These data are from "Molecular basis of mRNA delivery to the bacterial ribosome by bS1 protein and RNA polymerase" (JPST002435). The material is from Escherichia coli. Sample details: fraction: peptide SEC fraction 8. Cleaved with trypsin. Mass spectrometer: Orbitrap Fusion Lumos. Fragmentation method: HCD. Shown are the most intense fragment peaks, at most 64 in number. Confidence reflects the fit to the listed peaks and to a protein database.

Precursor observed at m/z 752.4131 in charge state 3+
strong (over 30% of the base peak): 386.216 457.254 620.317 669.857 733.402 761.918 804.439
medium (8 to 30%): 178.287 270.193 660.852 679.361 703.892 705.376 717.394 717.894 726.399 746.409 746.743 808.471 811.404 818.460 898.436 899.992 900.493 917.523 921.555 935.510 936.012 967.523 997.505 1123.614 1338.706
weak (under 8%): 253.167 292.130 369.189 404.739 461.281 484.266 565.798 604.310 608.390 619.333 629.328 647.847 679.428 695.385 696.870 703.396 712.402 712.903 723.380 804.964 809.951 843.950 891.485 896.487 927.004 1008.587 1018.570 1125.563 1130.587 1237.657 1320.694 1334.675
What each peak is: 386.216: y3 +PNR; 457.254: y4 +A; 620.317: y5 +Y; 733.402: y6 +L; 804.439: y7 +A; 917.523: y8 +L; 1018.570: y9 +T; 1334.675: y12 +SDN; 270.193: b2 +IR; 608.390: b5 +PLQ; 679.428: b6 +A; 808.471: b7 +E; 404.739: b7(2+); 921.555: b8 +L; 461.281: b8(2+); 1008.587: b9 +S; 1123.614: b10 +D; 1237.657: b11 +N; 619.333: b11(2+); 1338.706: b12 +T; 669.857: b12(2+); 726.399: b13(2+) +L; 761.918: b14(2+) +A; 818.460: b15(2+) +L; 899.992: b16(2+) +Y; 935.510: b17(2+) +A; 369.189: y3-17; 900.493: y8-17; 253.167: b2-17; 1320.694: b12-18; 660.852: b12-18(2+); 717.394: b13-18(2+); 809.951: b15-17(2+); 891.485: b16-17(2+); 927.004: b17-17(2+); 746.409: prec-18(3+); 746.743: prec-17(3+); 717.894: b13-18(2+) iso1; 936.012: b17(2+) iso1
Potential peptides:
- IRPLQAELSDNTLALYAPNR (prob. 99%)
Modified residues: none
Chemical formula: C99H163N29O31
Precursor mass error: +4.6 ppm
Bonds covered: 14 of 19
Observed mass: 2254.217 Da
Residues whose order the peaks leave open: I1-R2, P3-Q5, P18-R20